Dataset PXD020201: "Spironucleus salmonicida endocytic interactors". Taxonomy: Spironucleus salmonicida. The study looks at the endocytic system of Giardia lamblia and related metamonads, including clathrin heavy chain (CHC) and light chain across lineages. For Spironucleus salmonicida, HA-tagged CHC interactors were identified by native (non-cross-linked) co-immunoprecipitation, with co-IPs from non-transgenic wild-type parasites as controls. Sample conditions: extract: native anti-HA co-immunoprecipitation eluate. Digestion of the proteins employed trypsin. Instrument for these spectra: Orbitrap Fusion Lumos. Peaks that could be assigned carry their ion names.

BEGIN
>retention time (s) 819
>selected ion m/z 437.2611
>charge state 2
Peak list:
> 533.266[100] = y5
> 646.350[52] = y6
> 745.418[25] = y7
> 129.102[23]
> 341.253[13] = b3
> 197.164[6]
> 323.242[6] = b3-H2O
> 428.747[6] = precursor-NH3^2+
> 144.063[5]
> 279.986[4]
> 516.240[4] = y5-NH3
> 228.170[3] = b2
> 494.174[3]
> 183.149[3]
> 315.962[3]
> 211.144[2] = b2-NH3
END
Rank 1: KVIPSSSR [90%]
Mods: none; Elemental formula: C37H68N12O12; Mass error: -0.4 ppm; Matched intensity: 82%; Protein: Ribosomal protein L2 (SS50377_15865, V6LKR5); Order not shown by the fragments: P4-R8